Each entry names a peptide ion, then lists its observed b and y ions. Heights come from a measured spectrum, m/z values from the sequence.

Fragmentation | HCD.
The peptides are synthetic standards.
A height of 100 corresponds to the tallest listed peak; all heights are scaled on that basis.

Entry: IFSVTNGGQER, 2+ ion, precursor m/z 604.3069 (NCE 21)
(261.160 57) "b2+"
(348.192 14) "b3+"
(474.231 14) "y9++"
(546.263 14) "y5+"
(547.765 14) "y10++"
(660.306 21) "y6+"
(761.354 93) "y7+"
(860.422 14) "y8+"
(947.454 100) "y9+"

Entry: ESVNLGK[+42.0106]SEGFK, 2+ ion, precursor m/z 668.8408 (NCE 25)
(147.113 7) "y1+"
(217.082 6) "b2+"
(294.181 3) "y2+"
(316.150 3) "b3+"
(351.203 9) "y3+"
(430.193 7) "b4+"
(454.248 3) "y8++"
(480.245 7) "y4+"
(511.269 9) "y9++"
(543.277 9) "b5+"
(560.803 11) "y10++"
(567.277 23) "y5+"
(600.299 1) "b6+"
(604.320 2) "y11++"
(737.383 11) "y6+"
(770.404 2) "b7+"
(794.404 100) "y7+"
(907.488 26) "y8+"
(1021.531 33) "y9+"
(1120.600 5) "y10+"
(1207.632 1) "y11+"

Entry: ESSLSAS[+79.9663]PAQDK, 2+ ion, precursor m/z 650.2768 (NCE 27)
(147.113 11) "y1+"
(217.082 7) "b2+"
(262.140 18) "y2+"
(304.114 15) "b3+"
(390.198 5) "y3+"
(417.198 4) "b4+"
(442.181 6) "y8++"
(498.724 9) "y9++"
(542.240 6) "y10++"
(558.288 48) "y5+"
(725.287 23) "y6+"
(796.324 32) "y7+"
(883.356 100) "y8+"
(996.440 13) "y9+"
(1083.472 14) "y10+"

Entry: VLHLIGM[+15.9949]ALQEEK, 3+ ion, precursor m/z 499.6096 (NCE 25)
(147.113 11) "y1+"
(213.160 5) "b2+"
(267.132 5) "y4++"
(276.155 18) "y2+"
(317.208 3) "b6++"
(323.674 20) "y5++"
(350.219 15) "b3+"
(359.193 8) "y6++"
(390.725 40) "b7++"
(405.198 17) "y3+"
(426.244 39) "b8++"
(432.710 12) "y7++"
(461.221 9) "y8++"
(463.303 18) "b4+"
(482.786 7) "b9++"
(517.763 3) "y9++"
(533.257 100) "y4+"
(546.815 3) "b10++"
(574.305 1) "y10++"
(576.387 14) "b5+"
(611.337 10) "b11++"
(633.408 32) "b6+"
(642.834 11) "y11++"
(646.341 56) "y5+"
(699.376 8) "y12++"
(717.378 67) "y6+"
(780.444 20) "b7+"
(851.481 48) "b8+"
(864.413 1) "y7+"
(921.435 5) "y8+"
(964.565 4) "b9+"
(1034.519 1) "y9+"

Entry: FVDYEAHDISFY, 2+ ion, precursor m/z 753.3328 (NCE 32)
(182.081 100) "y1+"
(247.144 68) "b2+"
(329.150 70) "y2+"
(362.171 48) "b3+"
(416.182 4) "y3+"
(489.204 10) "b8++"
(525.234 3) "b4+"
(654.277 10) "b5+"
(725.314 11) "b6+"
(781.352 22) "y6+"
(852.389 14) "y7+"
(862.373 27) "b7+"
(977.400 100) "b8+"
(981.431 7) "y8+"
(1090.484 45) "b9+"
(1144.495 13) "y9+"
(1177.516 60) "b10+"
(1259.521 50) "y10+"
(1324.584 7) "b11+"
(1358.590 5) "y11+"